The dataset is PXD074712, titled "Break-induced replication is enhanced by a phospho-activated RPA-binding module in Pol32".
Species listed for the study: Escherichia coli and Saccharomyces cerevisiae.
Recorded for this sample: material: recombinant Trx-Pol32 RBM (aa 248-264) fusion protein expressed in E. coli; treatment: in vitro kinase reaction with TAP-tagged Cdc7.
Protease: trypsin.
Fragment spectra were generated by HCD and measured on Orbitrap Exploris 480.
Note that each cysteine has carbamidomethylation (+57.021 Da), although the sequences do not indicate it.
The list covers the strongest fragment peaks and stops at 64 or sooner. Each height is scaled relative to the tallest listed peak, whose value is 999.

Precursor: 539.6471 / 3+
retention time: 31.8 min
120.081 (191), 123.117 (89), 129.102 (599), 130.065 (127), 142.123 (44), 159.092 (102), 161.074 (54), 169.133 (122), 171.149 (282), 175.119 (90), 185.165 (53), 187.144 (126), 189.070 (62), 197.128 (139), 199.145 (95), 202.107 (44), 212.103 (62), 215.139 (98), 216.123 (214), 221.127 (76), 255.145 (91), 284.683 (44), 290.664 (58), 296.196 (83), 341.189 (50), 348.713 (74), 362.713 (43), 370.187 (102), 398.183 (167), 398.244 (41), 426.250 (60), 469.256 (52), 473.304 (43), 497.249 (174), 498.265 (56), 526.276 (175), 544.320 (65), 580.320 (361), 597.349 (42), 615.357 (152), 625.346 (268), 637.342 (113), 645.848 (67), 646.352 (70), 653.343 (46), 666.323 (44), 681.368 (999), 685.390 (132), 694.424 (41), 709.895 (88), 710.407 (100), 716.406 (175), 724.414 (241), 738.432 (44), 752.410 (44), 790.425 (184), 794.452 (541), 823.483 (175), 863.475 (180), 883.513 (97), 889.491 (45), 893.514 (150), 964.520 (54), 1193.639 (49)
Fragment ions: 175.119 y1; 426.250 y4; 255.145 y5²⁺; 580.320 y6; 290.664 y6²⁺; 681.368 y7; 341.189 y7²⁺; 794.452 y8; 893.514 y9; 1193.639 y12; 645.848 y13²⁺; 709.895 y14²⁺; 199.145 b2; 724.414 b7; 362.713 b7²⁺; 823.483 b8; 637.342 y13-NH3²⁺; 171.149 a2; 187.144 int IT-CO; 197.128 int IT-H2O; 212.103 int PGG; 215.139 int IT; 398.183 int PGGW; 497.249 int PGGWV; 159.092 W immonium; 646.352 y13²⁺ isotope
Best candidate: VVKPGGWVITAT[-18.0106]PGPR
Confidence: 0.85
Mods: dehydration on T12
Elemental formula: C76H121N21O18
Calculated mass: 1615.9198 Da
Precursor error: -0.2 ppm
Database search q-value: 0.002
Protein: 23S rRNA (guanine(745)-N(1))-methyltransferase (rlmA, P36999)
Order not shown by the fragments: G5-W7, P13-P15